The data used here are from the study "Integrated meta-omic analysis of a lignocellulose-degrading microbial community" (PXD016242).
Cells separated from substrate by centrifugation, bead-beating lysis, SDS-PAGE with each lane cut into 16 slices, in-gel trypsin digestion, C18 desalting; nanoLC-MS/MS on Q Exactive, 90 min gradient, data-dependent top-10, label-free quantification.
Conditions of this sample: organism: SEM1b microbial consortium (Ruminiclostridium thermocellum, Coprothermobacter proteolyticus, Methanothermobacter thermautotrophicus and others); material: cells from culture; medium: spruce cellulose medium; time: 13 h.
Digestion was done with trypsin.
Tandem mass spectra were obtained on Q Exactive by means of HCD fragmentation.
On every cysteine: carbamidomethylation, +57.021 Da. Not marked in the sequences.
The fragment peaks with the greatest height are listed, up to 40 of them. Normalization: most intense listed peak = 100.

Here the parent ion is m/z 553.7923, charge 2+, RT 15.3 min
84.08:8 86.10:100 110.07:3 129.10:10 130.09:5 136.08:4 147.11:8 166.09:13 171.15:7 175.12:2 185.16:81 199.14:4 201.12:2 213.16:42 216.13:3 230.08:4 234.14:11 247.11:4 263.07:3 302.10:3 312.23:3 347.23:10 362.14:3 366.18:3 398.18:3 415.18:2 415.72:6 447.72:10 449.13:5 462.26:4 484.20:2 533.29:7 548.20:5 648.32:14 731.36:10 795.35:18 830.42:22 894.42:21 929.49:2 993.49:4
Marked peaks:
y_1: 147.11
y_2: 234.14
y_3: 347.23
y_4: 462.26
y_5: 533.29
y_6: 648.32
y_7: 795.35
y_7^2: 398.18
y_8: 894.42
y_8^2: 447.72
y_9: 993.49
b_2: 213.16
b_3: 312.23
y_1-H2O: 129.10
y_1-NH3: 130.09
y_2-H2O: 216.13
y_7-CH4SO: 731.36
y_7-CH4SO^2: 366.18
y_8-CH4SO: 830.42
y_8-CH4SO^2: 415.72
y_9-CH4SO: 929.49
a_2: 185.16
int VV-CO: 171.15
int VV: 199.14
int LS: 201.12
int VM(+15.99): 247.11
int M(+15.99)D: 263.07
int DAD: 302.10
int VM(+15.99)D: 362.14
int DADL: 415.18
int M(+15.99)DAD: 449.13
imm. K-NH3: 84.08
imm. L/I: 86.10
Candidate peptides:
#1 IVVM(+15.99)DADLSK - 0.99
Modifications: oxidation on M4
Precursor error: +1.0 ppm
Bond coverage: 9 of 9
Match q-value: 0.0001
Species: Acetivibrio thermocellus
Measured neutral mass: 1105.570 Da
Stretches of unproven order: none